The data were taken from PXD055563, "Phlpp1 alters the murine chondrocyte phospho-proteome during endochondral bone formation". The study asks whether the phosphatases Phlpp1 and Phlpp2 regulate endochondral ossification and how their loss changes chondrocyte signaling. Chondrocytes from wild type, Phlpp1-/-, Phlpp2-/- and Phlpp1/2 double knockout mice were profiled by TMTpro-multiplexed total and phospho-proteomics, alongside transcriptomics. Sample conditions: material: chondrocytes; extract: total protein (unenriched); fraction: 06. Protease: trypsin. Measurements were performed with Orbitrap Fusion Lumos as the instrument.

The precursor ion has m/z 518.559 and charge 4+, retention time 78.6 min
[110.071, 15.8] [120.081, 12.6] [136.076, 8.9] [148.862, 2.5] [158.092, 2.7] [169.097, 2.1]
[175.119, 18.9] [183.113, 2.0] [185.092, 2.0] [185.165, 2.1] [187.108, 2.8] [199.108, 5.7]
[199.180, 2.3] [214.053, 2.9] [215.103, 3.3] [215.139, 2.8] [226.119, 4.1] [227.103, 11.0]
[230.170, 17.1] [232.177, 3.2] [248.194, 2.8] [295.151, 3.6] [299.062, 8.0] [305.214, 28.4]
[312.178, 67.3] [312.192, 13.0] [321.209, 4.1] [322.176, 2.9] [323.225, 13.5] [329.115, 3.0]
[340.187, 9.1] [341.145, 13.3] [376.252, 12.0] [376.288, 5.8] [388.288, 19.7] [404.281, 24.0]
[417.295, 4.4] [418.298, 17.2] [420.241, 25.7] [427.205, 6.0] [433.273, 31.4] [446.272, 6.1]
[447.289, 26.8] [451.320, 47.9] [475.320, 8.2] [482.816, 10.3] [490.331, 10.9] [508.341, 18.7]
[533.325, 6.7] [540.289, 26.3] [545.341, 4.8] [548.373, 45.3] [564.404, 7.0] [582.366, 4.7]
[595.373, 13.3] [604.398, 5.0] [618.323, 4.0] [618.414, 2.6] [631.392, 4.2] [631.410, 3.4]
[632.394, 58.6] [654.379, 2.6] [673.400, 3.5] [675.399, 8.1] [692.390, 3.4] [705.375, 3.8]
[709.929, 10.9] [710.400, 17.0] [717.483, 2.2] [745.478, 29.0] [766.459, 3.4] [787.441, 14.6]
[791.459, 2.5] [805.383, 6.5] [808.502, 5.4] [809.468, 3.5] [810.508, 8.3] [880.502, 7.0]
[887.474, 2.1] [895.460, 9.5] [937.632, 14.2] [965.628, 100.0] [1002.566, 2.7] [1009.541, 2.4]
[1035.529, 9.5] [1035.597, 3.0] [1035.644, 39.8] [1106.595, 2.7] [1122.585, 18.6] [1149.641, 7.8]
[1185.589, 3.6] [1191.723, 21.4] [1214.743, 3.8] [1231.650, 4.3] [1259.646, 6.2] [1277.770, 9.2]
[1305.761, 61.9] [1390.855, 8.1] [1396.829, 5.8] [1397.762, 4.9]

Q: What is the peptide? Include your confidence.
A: (+304.21)-DLK(+304.21)PENLILDHR
Conf.: fairly high
Competing matches: (+304.21)-DLK(+304.21)PENILLDHR [very low]
These differ only by I and L, which have the same mass.

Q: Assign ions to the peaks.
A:
ion	m/z
Imm-H	110.07
y1-NH3	158.09
y1	175.12
y2-NH3	295.15
cleaved tag	305.21
y2	312.18
internal PEN	341.15
b1	420.24
y3	427.21
b2	533.33
y4	540.29
b7(2+)	709.93
y6	766.46
y7	880.50
a3	937.63
b3	965.63
y8	1009.54
y9	1106.60
b5	1191.72
a6	1277.77
b6	1305.76